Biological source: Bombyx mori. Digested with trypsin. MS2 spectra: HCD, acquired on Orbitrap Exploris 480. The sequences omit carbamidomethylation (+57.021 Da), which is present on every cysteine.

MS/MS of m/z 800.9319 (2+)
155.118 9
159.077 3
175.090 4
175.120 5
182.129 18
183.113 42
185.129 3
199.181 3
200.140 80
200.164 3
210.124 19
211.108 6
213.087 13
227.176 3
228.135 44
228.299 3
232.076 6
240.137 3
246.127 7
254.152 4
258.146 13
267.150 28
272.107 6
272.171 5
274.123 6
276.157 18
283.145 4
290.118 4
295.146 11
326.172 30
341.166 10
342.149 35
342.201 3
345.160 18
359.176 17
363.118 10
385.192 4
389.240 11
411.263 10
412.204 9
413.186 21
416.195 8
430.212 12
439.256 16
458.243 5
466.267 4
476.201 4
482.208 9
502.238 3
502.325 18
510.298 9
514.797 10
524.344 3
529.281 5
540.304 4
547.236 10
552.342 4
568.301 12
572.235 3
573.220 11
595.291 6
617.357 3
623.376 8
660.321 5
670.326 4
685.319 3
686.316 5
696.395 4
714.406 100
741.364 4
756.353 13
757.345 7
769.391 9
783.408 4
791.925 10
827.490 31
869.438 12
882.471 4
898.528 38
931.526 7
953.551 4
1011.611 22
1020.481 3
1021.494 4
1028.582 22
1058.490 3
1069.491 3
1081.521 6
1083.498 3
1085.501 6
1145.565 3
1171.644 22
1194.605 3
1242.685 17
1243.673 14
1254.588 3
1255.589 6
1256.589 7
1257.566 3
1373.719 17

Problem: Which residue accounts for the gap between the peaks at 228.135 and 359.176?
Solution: Subtraction gives 131.041, which matches the residue mass of methionine (M) (131.040).

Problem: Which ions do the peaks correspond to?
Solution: 276.157 (y2+ +EK), 389.240 (y3+ +I), 502.325 (y4+ +L), 617.357 (y5+ +D), 714.406 (y6+ +P), 827.490 (y7+ +L), 898.528 (y8+ +A), 1011.611 (y9+ +L), 1171.644 (y10+ +C), 1242.685 (y11+ +A), 1373.719 (y12+ +M), 228.135 (b2+ +QV), 359.176 (b3+ +M), 430.212 (b4+ +A), 258.146 (y2-H2O+), 696.395 (y6-H2O+), 210.124 (b2-H2O+), 211.108 (b2-NH3+), 341.166 (b3-H2O+), 342.149 (b3-NH3+), 412.204 (b4-H2O+), 413.186 (b4-NH3+), 572.235 (b5-H2O+), 573.220 (b5-NH3+), 685.319 (b6-H2O+), 756.353 (b7-H2O+), 757.345 (b7-NH3+), 869.438 (b8-H2O+), 1081.521 (b10-H2O+), 1194.605 (b11-H2O+), 200.140 (a2+), 791.925 (precursor-H2O++), 185.129 (internal LA), 199.181 (internal LI-CO), 213.087 (internal PD), 227.176 (internal LI), 232.076 (internal AC), 246.127 (internal CL-CO), 274.123 (internal CL), 326.172 (internal LPD), 342.201 (internal DLI), 345.160 (internal ACL), 363.118 (internal MAC), 416.195 (internal ACLA), 439.256 (internal LPDL), 458.243 (internal CLAL), 476.201 (internal MACL), 568.301 (internal PDLIE)

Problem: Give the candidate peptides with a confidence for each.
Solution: QVMACLALPDLIEK (highly likely)

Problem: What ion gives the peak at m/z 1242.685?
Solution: m/z 1242.685: y11+, the last 11 residues (ACLALPDLIEK), charge 1+.

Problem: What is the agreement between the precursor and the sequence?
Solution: We calculate m/z 800.9255, so the error is +8.0 ppm.

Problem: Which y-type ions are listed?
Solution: y2, y3, y4, y5, y6, y7, y8, y9, y10, y11 and y12.

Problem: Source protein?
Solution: alanine transaminase (A0A8R2LY49), residues 105 to 118.